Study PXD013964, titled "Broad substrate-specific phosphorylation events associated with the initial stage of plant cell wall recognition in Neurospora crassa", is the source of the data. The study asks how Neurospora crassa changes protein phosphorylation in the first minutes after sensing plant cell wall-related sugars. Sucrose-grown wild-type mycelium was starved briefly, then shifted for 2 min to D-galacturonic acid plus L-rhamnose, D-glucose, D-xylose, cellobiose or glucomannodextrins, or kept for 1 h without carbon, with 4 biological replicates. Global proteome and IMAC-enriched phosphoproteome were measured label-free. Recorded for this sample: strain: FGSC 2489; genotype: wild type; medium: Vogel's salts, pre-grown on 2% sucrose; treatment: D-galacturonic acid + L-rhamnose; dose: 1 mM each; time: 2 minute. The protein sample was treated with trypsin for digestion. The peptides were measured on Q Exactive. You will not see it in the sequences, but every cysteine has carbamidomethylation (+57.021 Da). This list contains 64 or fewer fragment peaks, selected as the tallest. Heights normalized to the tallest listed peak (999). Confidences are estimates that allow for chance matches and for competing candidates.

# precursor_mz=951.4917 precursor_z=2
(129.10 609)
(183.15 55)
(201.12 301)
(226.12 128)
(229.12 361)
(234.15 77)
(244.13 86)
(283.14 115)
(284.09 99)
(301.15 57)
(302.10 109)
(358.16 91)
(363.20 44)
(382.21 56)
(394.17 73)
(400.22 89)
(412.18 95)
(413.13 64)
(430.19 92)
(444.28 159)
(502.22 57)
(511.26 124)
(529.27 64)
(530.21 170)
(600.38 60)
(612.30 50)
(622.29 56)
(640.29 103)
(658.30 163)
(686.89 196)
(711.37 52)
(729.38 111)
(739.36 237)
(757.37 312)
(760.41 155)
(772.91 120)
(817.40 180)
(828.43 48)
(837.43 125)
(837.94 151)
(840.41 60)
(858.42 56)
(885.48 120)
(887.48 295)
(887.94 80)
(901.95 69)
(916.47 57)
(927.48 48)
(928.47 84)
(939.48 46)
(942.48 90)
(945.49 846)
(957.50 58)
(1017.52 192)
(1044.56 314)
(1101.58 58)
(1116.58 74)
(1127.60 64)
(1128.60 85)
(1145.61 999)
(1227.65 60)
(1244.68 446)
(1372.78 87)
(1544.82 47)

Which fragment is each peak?
| m/z | ion |
|---|---|
| 129.10 | y1-H2O |
| 201.12 | a2 |
| 229.12 | b2 |
| 234.15 | y2 |
| 244.13 | int. DK |
| 284.09 | int. EGD-H2O |
| 301.15 | int. GDK |
| 302.10 | int. EGD |
| 358.16 | b3 |
| 400.22 | int. GDKV |
| 430.19 | int. EGDK |
| 444.28 | y4 |
| 502.22 | int. GQCR |
| 530.21 | b5 |
| 600.38 | y5 |
| 640.29 | b6-H2O |
| 658.30 | b6 |
| 686.89 | y12++ |
| 729.38 | a7 |
| 739.36 | b7-H2O |
| 757.37 | b7 |
| 760.41 | y6 |
| 772.91 | y14++ |
| 828.43 | y15-H2O++ |
| 837.43 | y15++ |
| 837.94 | y15++ iso1 |
| 840.41 | b8-H2O |
| 858.42 | b8 |
| 901.95 | y16++ |
| 927.48 | y8-H2O |
| 928.47 | y8-NH3 |
| 939.48 | b9-H2O |
| 942.48 | parent-H2O++ |
| 945.49 | y8 |
| 957.50 | b9 |
| 1044.56 | y9 |
| 1127.60 | y10-H2O |
| 1128.60 | y10-NH3 |
| 1145.61 | y10 |
| 1227.65 | y11-NH3 |
| 1244.68 | y11 |
| 1372.78 | y12 |
| 1544.82 | y14 |

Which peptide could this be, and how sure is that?
  VEEGDKVTVGQCRPLSK | high, 99%

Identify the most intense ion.
Ion: y10. m/z: 1145.61. Corresponds to the last 10 residues (TVGQCRPLSK), charge 1+.

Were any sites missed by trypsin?
Yes, 1; the enzyme did not cut after K6.

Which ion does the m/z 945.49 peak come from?
The peak at m/z 945.49 is y8: the last 8 residues (GQCRPLSK), charge 1+.

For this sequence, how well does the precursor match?
The calculated m/z is 951.4911, so the error is +0.6 ppm.